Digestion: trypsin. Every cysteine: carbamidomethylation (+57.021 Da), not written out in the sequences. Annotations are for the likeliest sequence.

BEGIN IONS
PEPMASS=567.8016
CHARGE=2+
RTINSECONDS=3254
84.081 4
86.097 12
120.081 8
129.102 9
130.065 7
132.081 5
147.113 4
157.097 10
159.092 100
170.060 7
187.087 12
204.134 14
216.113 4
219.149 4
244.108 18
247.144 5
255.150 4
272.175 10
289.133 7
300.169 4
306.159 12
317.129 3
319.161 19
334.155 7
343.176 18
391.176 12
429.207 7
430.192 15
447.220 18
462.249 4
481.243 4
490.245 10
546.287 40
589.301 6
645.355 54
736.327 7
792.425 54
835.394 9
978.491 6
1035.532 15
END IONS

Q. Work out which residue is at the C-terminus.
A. K, that is, lysine.

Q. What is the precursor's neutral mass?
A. The neutral mass is 1133.589 Da, from (m/z − 1.00728) × 2.

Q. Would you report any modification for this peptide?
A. No modifications to list.

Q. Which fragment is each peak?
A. 147.113 [y1 +K] | 204.134 [y2 +G] | 319.161 [y3 +D] | 447.220 [y4 +Q] | 546.287 [y5 +V] | 645.355 [y6 +V] | 792.425 [y7 +F] | 1035.532 [y9 +GW] | 157.097 [b2 +VG] | 343.176 [b3 +W] | 490.245 [b4 +F] | 429.207 [y4-H2O] | 430.192 [y4-NH3] | 481.243 [y8-NH3++] | 129.102 [a2] | 462.249 [a4] | 216.113 [GW-CO internal] | 219.149 [FV-CO internal] | 244.108 [GW internal] | 247.144 [FV internal] | 306.159 [WF-CO internal] | 334.155 [WF internal] | 391.176 [GWF internal] | 84.081 [immonium K-NH3] | 120.081 [immonium F] | 159.092 [immonium W]

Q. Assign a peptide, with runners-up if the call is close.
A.
1. VGWFVVQDGK: 99%

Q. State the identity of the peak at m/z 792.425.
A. The ion y7 accounts for m/z 792.425: the last 7 residues (FVVQDGK), charge 1+.